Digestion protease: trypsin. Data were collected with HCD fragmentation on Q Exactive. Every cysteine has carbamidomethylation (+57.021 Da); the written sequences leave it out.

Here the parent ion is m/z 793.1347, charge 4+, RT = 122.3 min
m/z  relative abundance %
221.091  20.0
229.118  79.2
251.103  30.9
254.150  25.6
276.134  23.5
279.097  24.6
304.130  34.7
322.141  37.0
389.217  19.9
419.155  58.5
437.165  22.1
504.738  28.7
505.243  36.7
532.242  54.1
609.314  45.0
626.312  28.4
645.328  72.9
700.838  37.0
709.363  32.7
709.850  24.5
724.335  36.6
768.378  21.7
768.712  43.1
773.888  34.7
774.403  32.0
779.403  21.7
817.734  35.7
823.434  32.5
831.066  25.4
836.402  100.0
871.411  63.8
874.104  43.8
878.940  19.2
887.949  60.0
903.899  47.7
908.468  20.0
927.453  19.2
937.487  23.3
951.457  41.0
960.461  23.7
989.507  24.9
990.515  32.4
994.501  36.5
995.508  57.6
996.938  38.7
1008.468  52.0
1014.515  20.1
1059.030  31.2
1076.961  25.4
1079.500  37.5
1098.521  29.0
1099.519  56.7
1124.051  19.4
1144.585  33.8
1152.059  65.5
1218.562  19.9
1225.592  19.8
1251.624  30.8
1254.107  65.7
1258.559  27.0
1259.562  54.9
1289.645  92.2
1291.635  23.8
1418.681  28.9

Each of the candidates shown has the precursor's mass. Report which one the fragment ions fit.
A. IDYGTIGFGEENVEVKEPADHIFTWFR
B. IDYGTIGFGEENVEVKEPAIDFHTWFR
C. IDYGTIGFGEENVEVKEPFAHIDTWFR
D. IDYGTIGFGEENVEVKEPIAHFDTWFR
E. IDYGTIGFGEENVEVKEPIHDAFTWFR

Pick D, IDYGTIGFGEENVEVKEPIAHFDTWFR.

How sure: almost certain
Assigned peaks: internal-YG = 221.091; b2 = 229.118; internal-DY-CO = 251.103; internal-DY = 279.097; internal-YGT-H2O = 304.130; internal-YGT = 322.141; internal-DYGT = 437.165; y7²⁺ = 504.738; b5-H2O = 532.242; y4 = 609.314; y10²⁺ = 645.328; y11-H2O²⁺ = 700.838; y11²⁺ = 709.850; y5 = 724.335; y19³⁺ = 768.378; y19³⁺ iso1 = 768.712; y12²⁺ = 773.888; y13²⁺ = 823.434; y21³⁺ = 836.402; y6 = 871.411; y22³⁺ = 874.104; y14-H2O²⁺ = 878.940; y14²⁺ = 887.949; y15²⁺ = 937.487; y16²⁺ = 994.501; y7 = 1008.468; y17²⁺ = 1059.030; y8 = 1079.500; y19²⁺ = 1152.059; y20²⁺ = 1225.592; y21²⁺ = 1254.107; y10 = 1289.645; y11 = 1418.681